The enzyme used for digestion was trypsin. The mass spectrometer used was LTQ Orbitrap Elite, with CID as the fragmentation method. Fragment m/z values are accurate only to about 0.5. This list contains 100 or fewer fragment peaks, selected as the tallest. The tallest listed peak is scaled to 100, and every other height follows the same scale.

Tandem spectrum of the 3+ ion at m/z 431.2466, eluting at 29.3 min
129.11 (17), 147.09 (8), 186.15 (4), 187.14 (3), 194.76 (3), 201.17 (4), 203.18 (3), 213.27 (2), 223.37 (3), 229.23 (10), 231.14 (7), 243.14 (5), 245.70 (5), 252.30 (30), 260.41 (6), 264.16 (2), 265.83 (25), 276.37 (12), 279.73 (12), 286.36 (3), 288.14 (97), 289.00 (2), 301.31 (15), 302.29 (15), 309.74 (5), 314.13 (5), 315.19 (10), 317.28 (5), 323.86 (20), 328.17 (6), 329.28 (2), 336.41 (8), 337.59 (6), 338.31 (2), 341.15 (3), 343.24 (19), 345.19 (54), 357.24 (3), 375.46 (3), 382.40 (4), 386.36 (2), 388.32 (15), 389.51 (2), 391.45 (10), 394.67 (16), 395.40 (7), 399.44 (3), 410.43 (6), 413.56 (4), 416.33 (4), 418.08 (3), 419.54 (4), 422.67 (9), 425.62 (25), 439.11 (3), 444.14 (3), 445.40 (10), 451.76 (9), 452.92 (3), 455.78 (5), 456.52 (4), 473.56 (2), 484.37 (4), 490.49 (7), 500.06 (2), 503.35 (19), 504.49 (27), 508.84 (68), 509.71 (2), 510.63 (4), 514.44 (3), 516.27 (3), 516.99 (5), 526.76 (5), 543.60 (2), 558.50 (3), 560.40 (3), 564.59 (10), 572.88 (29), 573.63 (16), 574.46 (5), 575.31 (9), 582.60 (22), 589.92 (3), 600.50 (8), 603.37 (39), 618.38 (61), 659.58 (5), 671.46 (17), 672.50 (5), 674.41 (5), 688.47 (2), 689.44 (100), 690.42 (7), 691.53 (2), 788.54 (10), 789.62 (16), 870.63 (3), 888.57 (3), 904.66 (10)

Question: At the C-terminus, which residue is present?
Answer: Lysine (K)

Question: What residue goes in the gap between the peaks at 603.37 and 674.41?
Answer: The step is 71.04; alanine (A) has residue mass 71.04 and matches it.

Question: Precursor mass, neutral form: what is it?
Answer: From (m/z − 1.00728) × 3 we get 1290.718 Da.

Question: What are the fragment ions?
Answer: y1-H2O = 129.11, y1 = 147.09, y4^2+ = 252.30, b5^2+ = 302.29, y5^2+ = 309.74, y6-H2O^2+ = 336.41, y6^2+ = 345.19, y3 = 388.32, y3 M+1 = 389.51, y7^2+ = 394.67, parent-H2O^3+ = 425.62, y8^2+ = 451.76, y4 = 503.35, y9^2+ = 508.84, y10^2+ = 572.88, b10^2+ = 573.63, b5 = 603.37, y5 = 618.38, y6-H2O = 671.46, y6-H2O M+1 = 672.50, b6 = 674.41, y6 = 689.44, y6 M+1 = 690.42, y7 = 788.54

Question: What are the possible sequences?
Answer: FKDLVADDKLK
Match confidence: 99%

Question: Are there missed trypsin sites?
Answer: Count: 2. Location: after K2 and K9.

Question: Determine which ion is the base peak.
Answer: The peak at m/z 689.44 is y6: the last 6 residues (ADDKLK), charge 1+.